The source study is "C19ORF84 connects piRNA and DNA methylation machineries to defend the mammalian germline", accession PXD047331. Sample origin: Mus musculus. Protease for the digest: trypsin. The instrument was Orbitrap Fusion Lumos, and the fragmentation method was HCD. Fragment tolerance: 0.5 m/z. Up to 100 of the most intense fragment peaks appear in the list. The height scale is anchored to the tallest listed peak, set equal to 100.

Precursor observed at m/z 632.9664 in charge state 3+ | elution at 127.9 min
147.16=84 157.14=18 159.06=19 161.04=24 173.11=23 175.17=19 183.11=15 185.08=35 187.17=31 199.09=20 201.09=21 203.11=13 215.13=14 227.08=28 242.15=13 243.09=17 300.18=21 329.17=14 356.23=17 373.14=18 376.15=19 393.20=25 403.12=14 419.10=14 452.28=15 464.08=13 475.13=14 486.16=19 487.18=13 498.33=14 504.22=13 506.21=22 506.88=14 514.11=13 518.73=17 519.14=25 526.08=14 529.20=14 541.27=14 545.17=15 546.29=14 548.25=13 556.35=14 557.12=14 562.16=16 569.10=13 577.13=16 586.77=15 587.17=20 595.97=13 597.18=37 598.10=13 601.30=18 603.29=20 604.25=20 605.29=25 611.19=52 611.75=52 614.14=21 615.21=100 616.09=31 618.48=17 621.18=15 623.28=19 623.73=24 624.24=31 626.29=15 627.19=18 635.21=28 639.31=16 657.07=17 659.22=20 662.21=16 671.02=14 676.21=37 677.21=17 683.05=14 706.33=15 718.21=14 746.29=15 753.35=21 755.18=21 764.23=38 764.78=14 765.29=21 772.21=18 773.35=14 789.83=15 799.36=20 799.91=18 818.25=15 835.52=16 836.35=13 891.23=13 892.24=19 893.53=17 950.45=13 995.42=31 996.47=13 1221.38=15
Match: ALYDNVPEC[Carbamidomethyl]AEELAFR
ID confidence: confident
PTMs: carbamidomethylation on C9
Monoisotopic mass: 1895.8724 Da
Share of listed intensity explained: 21%
Bonds covered: 9 of 15
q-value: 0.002
Organism: Mus musculus
Measured neutral mass: 1895.877 Da
Identified fragments:
| m/z | ion |
|---|---|
| 175.17 | y1 |
| 393.20 | y3 |
| 506.21 | y4 |
| 635.21 | y5 |
| 764.23 | y6 |
| 995.42 | y8 |
| 498.33 | y8++ |
| 1221.38 | y10 |
| 611.75 | y10++ |
| 185.08 | b2 |
| 577.13 | b5 |
| 676.21 | b6 |
| 376.15 | y3-NH3 |
| 746.29 | y6-H2O |
| 659.22 | b6-NH3 |
| 627.19 | precursor-H2O+++ |
| 677.21 | b6 isotope |
| 996.47 | y8 isotope |